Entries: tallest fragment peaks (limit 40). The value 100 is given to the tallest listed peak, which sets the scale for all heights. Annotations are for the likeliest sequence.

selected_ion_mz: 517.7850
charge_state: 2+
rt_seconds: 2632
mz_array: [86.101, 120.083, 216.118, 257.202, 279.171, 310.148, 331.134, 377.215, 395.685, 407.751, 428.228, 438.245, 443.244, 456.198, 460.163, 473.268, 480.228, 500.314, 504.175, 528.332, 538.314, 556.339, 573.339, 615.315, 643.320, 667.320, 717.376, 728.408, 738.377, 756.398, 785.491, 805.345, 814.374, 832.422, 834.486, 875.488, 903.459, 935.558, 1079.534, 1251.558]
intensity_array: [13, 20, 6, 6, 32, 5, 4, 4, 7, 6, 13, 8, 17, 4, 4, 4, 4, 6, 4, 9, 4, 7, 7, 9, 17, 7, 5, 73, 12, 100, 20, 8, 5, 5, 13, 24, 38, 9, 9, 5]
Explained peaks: [(279.171, "y2 +FL"), (834.486, "y7"), (428.228, "b4"), (643.320, "b6 +QS"), (756.398, "b7 +L"), (903.459, "b8 +F"), (473.268, "y8-H2O++"), (738.377, "b7-H2O"), (728.408, "a7"), (120.083, "Imm-F")]
First choice: AEARQSLFL
Reliability: 0.98
PTMs: none
Chemical formula: C46H75N13O14
Theoretical neutral mass: 1033.5556 Da
Error: -0.2 ppm
Bond coverage: 5 of 8
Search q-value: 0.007
Organism: Homo sapiens
Precursor neutral mass: 1033.555 Da
Order taken from the database: A1-E2, A3-R4, Q5-S6

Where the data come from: The biological material was derived from Homo sapiens. The sample: strain: LCL 721.220; material: B-lymphoblast cell line; genotype: HLA-B*44:05 with tapasin; extract: MHC class I immunoaffinity purified peptides, acid eluted; fraction: 1. The peptides were measured without protease digestion. These spectra were measured on TripleTOF 5600.